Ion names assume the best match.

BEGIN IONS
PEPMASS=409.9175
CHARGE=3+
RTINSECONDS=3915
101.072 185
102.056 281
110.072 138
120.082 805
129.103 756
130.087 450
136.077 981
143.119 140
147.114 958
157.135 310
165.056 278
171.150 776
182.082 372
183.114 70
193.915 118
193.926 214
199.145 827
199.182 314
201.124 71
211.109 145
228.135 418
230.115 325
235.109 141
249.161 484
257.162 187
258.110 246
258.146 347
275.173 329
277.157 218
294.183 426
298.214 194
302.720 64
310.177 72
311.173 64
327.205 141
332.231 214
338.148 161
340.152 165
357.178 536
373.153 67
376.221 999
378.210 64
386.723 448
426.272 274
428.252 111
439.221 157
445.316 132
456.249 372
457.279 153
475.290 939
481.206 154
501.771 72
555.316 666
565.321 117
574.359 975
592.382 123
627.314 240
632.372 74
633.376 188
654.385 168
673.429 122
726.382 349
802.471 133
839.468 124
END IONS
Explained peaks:
  101.072 imm(Q)
  102.056 imm(E)
  129.103 y1-H2O
  130.087 y1-NH3
  147.114 y1
  171.150 a2
  183.114 VT-H2O internal
  199.145 b2
  201.124 VT internal
  228.135 VQ internal
  230.115 TQ internal
  257.162 y2-H2O
  258.110 QE internal
  258.146 y2-NH3
  275.173 y2
  298.214 b3
  327.205 VVQ internal
  357.178 VQE internal
  376.221 y3
  426.272 b4
  428.252 VVTQ internal
  456.249 VVQE internal
  457.279 y4-H2O
  475.290 y4
  555.316 b5
  574.359 y5
  654.385 b6
  673.429 y6
  802.471 y7
Possible peptides:
  VVVQEVVVTQK (confident)
Modified residues: none
Formula: C55H98N14O17
Mass error: +5.9 ppm
Cleavages seen: 9 of 10
Source protein: Envoplakin (EVPL, Q92817)
Neutral mass: 1226.731 Da

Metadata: The sample material stems from Homo sapiens. Recorded for this sample: material: saliva; clinical group: healthy. The proteins were cleaved with trypsin. The method of fragmentation was HCD.